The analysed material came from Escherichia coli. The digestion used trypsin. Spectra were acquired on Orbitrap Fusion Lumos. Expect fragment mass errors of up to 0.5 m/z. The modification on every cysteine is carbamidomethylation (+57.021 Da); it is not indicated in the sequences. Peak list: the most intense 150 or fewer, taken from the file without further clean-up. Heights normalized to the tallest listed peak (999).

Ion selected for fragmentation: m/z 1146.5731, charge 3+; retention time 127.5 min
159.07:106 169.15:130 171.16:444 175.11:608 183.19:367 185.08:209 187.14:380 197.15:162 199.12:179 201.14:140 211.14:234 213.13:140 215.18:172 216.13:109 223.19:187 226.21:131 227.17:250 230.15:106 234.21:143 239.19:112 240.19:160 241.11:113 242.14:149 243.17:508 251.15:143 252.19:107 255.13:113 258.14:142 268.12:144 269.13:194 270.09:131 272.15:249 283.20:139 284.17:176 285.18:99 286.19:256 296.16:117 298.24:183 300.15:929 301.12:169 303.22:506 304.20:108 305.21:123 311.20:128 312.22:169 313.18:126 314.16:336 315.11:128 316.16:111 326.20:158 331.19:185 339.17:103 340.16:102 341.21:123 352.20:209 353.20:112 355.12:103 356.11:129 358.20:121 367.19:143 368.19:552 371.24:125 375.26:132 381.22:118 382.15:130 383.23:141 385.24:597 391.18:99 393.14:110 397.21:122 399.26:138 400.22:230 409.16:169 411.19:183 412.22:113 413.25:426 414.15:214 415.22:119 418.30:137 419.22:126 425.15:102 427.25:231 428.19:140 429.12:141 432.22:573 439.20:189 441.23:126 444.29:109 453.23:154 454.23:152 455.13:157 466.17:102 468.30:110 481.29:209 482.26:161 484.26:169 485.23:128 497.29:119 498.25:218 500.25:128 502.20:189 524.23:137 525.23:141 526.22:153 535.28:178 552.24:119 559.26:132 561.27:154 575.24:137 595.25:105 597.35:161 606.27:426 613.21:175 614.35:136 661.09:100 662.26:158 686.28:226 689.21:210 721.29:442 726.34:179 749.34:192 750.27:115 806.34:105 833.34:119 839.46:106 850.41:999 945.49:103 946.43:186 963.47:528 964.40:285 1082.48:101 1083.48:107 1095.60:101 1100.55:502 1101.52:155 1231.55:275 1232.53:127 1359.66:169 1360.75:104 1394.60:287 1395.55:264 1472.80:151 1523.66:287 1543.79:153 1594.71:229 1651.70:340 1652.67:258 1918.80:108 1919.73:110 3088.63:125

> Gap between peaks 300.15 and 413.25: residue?
Between the peaks lies a gap of 113.10, matching leucine or isoleucine (L/I), for which the residue mass is 113.08.

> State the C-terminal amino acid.
That is arginine (R).

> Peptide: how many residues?
The peptide has 30 residues.

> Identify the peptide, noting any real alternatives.
1. LGELLEALKQTYCGPIGAEYMHITSTEEKR (prob. 99%)

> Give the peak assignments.
175.11 y(1); 303.22 y(2); 432.22 y(3); 561.27 y(4); 662.26 y(5); 749.34 y(6); 375.26 y(6)²⁺; 850.41 y(7); 963.47 y(8); 1100.55 y(9); 1231.55 y(10); 1394.60 y(11); 1523.66 y(12); 1594.71 y(13); 1651.70 y(14); 1918.80 y(17); 171.16 b(2); 300.15 b(3); 413.25 b(4); 526.22 b(5); 726.34 b(7); 839.46 b(8); 484.26 b(9)²⁺; 1095.60 b(10); 1359.66 b(12); 286.19 y(2)-NH3; 833.34 y(7)-NH3; 945.49 y(8)-H2O; 946.43 y(8)-NH3; 1083.48 y(9)-NH3; 272.15 a(3); 385.24 a(4); 750.27 y(6) isotope; 964.40 y(8) isotope; 1101.52 y(9) isotope; 1232.53 y(10) isotope; 1360.75 b(12) isotope; 1395.55 y(11) isotope; 1652.67 y(14) isotope; 1919.73 y(17) isotope

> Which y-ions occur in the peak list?
y1, y2, y3, y4, y5, y6, y7, y8, y9, y10, y11, y12, y13, y14 and y17.

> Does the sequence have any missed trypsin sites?
missed=2; after K9 and K29.